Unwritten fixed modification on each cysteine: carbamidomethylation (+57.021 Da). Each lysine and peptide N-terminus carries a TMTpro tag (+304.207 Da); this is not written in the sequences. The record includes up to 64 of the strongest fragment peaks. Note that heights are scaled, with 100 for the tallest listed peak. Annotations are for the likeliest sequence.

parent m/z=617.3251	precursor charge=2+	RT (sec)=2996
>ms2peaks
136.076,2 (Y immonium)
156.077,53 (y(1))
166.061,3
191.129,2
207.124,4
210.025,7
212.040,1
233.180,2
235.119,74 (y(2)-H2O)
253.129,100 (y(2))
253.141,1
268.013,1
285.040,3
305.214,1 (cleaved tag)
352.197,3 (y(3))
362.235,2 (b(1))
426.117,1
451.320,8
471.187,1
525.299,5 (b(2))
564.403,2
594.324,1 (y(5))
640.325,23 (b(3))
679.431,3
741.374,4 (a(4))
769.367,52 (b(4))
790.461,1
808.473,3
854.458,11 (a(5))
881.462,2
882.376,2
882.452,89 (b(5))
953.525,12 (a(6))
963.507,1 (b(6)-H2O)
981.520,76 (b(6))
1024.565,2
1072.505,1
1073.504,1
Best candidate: GYDELVPH
Confidence: 0.99
Mods: only the fixed ones
Formula: C50[13C]7H85N11[15N]2O17
Error: -0.4 ppm
Matched intensity: 91%
Bonds covered: 7 of 7
Protein match: Glycogen debranching enzyme (Agl, F8VPN4)
Protein's organism: Mus musculus
Observed mass: 1232.636 Da
Termini: one end was not made by the enzyme

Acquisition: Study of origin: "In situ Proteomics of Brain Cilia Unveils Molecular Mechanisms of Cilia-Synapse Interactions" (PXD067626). The sample material stems from Mus musculus. Digest: trypsin. Precursor fragmentation: HCD.